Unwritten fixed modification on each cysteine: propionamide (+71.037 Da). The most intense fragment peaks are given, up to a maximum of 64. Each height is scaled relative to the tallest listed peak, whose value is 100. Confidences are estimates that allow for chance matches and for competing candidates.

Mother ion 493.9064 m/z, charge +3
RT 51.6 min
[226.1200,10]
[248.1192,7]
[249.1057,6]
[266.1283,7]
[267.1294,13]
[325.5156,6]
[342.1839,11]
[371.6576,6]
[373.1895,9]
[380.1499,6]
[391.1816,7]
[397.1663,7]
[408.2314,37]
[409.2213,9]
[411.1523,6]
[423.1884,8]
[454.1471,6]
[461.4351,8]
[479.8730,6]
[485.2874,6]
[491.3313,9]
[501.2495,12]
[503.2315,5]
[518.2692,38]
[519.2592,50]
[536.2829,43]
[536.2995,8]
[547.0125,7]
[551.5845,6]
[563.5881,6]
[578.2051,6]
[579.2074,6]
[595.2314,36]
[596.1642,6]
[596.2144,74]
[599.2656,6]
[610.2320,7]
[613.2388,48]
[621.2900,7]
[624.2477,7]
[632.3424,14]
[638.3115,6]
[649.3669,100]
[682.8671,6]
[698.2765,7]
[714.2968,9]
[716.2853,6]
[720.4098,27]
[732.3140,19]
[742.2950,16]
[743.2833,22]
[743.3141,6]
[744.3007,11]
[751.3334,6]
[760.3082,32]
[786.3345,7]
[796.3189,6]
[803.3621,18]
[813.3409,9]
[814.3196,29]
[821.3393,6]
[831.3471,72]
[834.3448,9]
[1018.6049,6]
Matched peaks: y3 +FNK at 408.2314, y4 +Q at 536.2829, y5 +I at 649.3669, y6 +A at 720.4098, b2 +QH at 266.1283, b3 +M at 397.1663, b5 +TD at 613.2388, b6 +F at 760.3082, b7 +A at 831.3471, y4-H2O at 518.2692, y4-NH3 at 519.2592, y5-NH3 at 632.3424, b5-H2O at 595.2314, b5-NH3 at 596.2144, b6-H2O at 742.2950, b6-NH3 at 743.2833, b6-H2O++ at 371.6576, b7-H2O at 813.3409, b7-NH3 at 814.3196, a6 at 732.3140
Best hit: QHMTDFAIQFNK
Estimated probability: 0.99
Modified residues: none; Molecular formula: C66H98N18O19S; Precursor mass error: -0.2 ppm; Matched intensity: 68%; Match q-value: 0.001; Protein match: AP-2 complex subunit beta (AP2B1, P63010); Position in protein: 748-759; Observed mass: 1478.697 Da; Peptide ends: one end was not made by the enzyme; Order not fixed by the main ion series: Q1-H2, T4-D5, F10-K12

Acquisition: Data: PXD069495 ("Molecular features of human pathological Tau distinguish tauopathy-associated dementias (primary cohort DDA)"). The sample under study is from Homo sapiens. Experimental condition: material: cerebral cortex; clinical group: Alzheimer disease; extract: sarkosyl-insoluble fraction. Proteins were digested with trypsin. What were the spectra measured on? timsTOF Pro.